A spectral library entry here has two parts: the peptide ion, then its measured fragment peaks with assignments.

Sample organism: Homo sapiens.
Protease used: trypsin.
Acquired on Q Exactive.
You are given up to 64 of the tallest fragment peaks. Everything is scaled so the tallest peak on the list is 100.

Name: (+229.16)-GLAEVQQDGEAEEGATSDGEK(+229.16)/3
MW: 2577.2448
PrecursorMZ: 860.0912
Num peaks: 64
155.0806 5 internal AT-H2O
158.0919 4
171.0756 5
173.0550 4 internal DG
173.0918 9 internal AT
175.1181 7
176.1591 4
187.0707 16 internal GE
201.0863 12 internal AE
212.1023 6
213.0859 5
227.0654 5
228.1337 7 internal VQ
230.1696 43 tag ion
231.0967 4 internal EE-CO
240.0972 11 internal GEA-H2O
241.0809 11 internal EE-H2O
244.0918 8 internal QD
257.1230 4 internal QQ
258.1080 6 internal GEA
259.0916 5 internal EE
284.0864 4 internal DGE-H2O
287.1906 10 b1
298.1027 5 internal EEG-H2O
301.1134 4 internal QDG
302.0977 8 internal DGE
316.1132 4 internal EEG
341.1451 4
355.1236 8
372.2802 5 a2
376.2745 40 y1
395.1181 4
400.2742 17 b2
412.1456 6
430.1563 4 internal QDGE
430.2482 4
443.3183 4 a3
471.3113 22 b3
505.3176 5 y2
562.3383 54 y3
572.3591 16 a4
600.3535 100 b4
616.3278 4
671.4282 13 a5
677.3648 18 y4
698.4199 4
699.4218 56 b5
716.4492 5
746.3860 4 y5-H2O
760.4144 11
764.3961 23 y5
789.4365 4
796.4715 18
799.4880 9 a6
827.4787 40 b6
844.5089 5
865.4429 19 y6
936.4831 7 y7
955.5358 9 b7
993.5002 12 y8
1070.5659 13 b8
1127.5862 5 b9
1161.6597 4
1256.6263 9 b10
Certainty: 99%

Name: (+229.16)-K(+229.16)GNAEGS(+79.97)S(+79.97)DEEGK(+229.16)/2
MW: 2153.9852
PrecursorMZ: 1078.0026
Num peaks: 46
138.0549 8
145.2630 6
173.1493 11
175.1186 6
186.1529 5
188.1595 6
230.1699 82 tag ion
243.0256 6
254.1607 7
260.3463 6
376.2763 8 y1
433.2971 20 y2
474.2571 9
488.4383 6
531.3052 6
558.3688 6
559.4321 8 a1
562.3433 8 y3
587.4289 24 b1
630.6446 7
673.3692 7 y4-H2O
691.3838 17 y4
710.9220 6
724.3699 9
731.9644 7
758.4937 16 b3
801.5364 6
805.6782 6
930.5779 9 a5
957.0178 7
958.5697 11 b5
966.0239 9
971.0190 27
980.0217 100
989.0266 50
998.0330 9
1001.4713 12
1015.5969 10 b6
1166.5969 10
1268.6580 11
1286.6630 9
1372.6268 8
1707.5997 6
1801.9102 11
1803.9199 8
1935.1100 7
Certainty: 99%

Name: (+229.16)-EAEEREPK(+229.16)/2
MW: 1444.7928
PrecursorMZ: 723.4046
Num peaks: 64
112.0867 6 imm. R-NH3
115.0860 5
158.0919 9
158.1355 7
159.1325 9
175.1188 27
176.1591 14
188.1593 22
201.0871 5
230.1699 100 tag ion
248.1801 10
269.1238 5
287.1908 5
312.1660 5
322.1866 9
331.2169 16 a1
345.1963 6
359.2121 24 b1
376.2751 20 y1
379.2084 36
426.2350 5
430.2495 10 b2
444.2607 7 y5^2
473.2469 6
473.3277 59 y2
521.2905 5
531.2981 6 a3
544.3021 9 y7^2
544.7767 6
549.2876 5
559.2927 21 b3
567.2985 6
584.3613 10 y3-H2O
591.1937 15
601.3438 6
602.3701 10 y3
630.3387 8
642.3654 5
659.3916 25
663.3668 11
688.3367 14 b4
693.3872 9
706.3708 21
714.8900 21 parent-NH3^2
730.3891 6
758.4698 8 y4
802.4135 16
827.4075 15 b5-NH3
844.4384 12 b5
856.4003 6
870.4911 5 y5-NH3
887.5162 7 y5
913.4512 6
928.4625 5
945.4827 16 a6
956.4513 10 b6-NH3
973.4807 11 b6
1087.5964 11 y7
1088.5414 9
1216.6403 10
1270.6453 20
1287.6733 40
1288.6736 67
1289.5472 5
Certainty: 99%

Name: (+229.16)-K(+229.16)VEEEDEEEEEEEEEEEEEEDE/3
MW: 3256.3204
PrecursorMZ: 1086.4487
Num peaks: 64
148.0602 19 y1
167.0811 4
175.1183 5
185.0551 4
195.0762 13
199.0710 4
213.0866 22
217.0812 4
227.0658 10
230.1697 13 tag ion
231.0971 16 internal EE-CO
241.0814 100 internal EE-H2O
245.0767 14 y2-H2O
259.0920 64 internal EE
263.0869 13 y2
306.1078 4
324.1184 6
338.0971 4
342.1288 8
352.1129 29
356.1095 11
370.1235 36 internal EEE-H2O
374.1190 5 y3-H2O
388.1346 20 internal EEE
408.2715 11 b3^2
417.1398 4
458.7970 5
463.1458 10
472.7940 10 b4^2
481.1563 8
499.1657 10
517.1789 7 internal EEEE
537.3149 9 b5^2
559.4324 4 a1
574.1766 4
585.8242 4 b6-H2O^2
587.4280 14 b1
594.8280 69 b6^2
645.3526 8
659.3488 29 b7^2
686.4958 7 b2
709.8714 14
714.8683 5 b8-H2O^2
723.8702 49 b8^2
774.3945 8
779.8864 4
788.3906 60 b9^2
815.5388 5 b3
838.9156 5
843.9062 10 b10-H2O^2
852.9120 58 b10^2
903.4379 6
908.4308 8 b11-H2O^2
917.4328 35 b11^2
944.5807 5 b4
967.9562 4
981.9525 19 b12^2
1046.4747 8 b13^2
1073.6199 5 b5
1110.9928 4 b14^2
1188.6478 11 b6
1317.6920 4 b7
1446.7336 5 b8
1575.7898 4 b9
Certainty: 99%

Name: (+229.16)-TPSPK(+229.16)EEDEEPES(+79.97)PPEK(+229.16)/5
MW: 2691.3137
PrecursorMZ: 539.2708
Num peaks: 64
139.0864 25
167.0813 23
173.1494 9
175.1188 13
175.1561 5
181.0606 5
186.1526 5
195.0762 5
199.1075 7 internal EP-CO
200.6413 15
209.0919 6 internal EP-H2O
213.1389 8
217.0817 8 internal ED-CO
227.1023 8 internal EP
230.1700 85 tag ion
235.1520 11
241.0815 10
244.1570 5 y2-H2O^2
245.0767 7 internal ED
250.1183 17
264.1340 13
283.6782 8
284.6861 20
287.1911 11
292.6836 5 y3-H2O^2
296.1237 11
298.6838 5
301.6886 11 y3^2
303.2225 18 a1
313.2425 5
330.2696 6
331.2174 67 b1
350.2152 16 y4^2
356.1084 5
365.1814 5
376.2752 35 y1
384.7257 24 y5-H3PO4^2
386.2596 17
393.1760 5
394.1007 6 internal PES(+79.97)
455.3174 9 internal PK(+229.16)
471.3122 12
481.8033 5
482.3081 39
485.3102 32 b5^2
487.3072 29 a3
490.8076 100
497.2918 14 b3-H2O
499.3074 36
499.8128 47
505.3178 29 y2
515.3021 36 b3
517.3184 6
535.8333 8
549.8310 15 b6^2
584.3596 11 y3-H2O
602.3704 77 y3
614.3543 6 b7^2
671.8655 21 b8^2
699.4230 16 y4
736.3858 6 b9^2
768.4442 11 y5-H3PO4
826.4891 10
828.4291 8 internal PK(+229.16)EED
Certainty: 99%